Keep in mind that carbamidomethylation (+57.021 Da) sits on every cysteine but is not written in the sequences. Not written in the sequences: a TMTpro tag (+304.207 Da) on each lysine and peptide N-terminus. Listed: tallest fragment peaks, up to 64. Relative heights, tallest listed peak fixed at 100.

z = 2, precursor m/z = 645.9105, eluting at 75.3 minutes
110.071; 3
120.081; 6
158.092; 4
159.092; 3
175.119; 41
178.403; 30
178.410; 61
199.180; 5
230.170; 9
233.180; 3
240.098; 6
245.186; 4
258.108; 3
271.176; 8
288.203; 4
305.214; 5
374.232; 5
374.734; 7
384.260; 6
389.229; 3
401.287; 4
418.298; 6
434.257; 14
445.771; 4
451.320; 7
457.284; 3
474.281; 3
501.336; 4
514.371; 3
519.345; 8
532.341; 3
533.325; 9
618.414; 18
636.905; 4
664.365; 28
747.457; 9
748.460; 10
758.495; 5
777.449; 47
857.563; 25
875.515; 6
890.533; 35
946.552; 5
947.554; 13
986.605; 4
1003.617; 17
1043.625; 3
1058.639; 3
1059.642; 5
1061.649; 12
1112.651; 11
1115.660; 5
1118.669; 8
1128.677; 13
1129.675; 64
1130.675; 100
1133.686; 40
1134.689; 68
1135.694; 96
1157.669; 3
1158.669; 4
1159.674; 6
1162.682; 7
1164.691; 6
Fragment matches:
mz,ion
175.119,y1 +R
288.203,y2 +I
401.287,y3 +L
514.371,y4 +I
758.495,y6 +ML
857.563,y7 +V
434.257,b1 +E
533.325,b2 +V
664.365,b3 +M
777.449,b4 +L
890.533,b5 +I
1003.617,b6 +L
158.092,y1-NH3
271.176,y2-NH3
384.260,y3-NH3
636.905,parent-H2O^2
457.284,int. VMLI
305.214,intact tag
ID: EVMLILIR, very strong
Modified residues: only the fixed ones; Formula: C53[13C]7H108N12[15N]2O14S; Monoisotopic mass: 1289.8066 Da; Matched intensity: 27%; Taxon: Homo sapiens; Order not fixed by the main ion series: none

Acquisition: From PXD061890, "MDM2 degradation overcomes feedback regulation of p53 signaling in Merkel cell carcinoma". Source organism: Homo sapiens. Proteolysis: trypsin. Spectra from Orbitrap Fusion Lumos, fragmentation method HCD.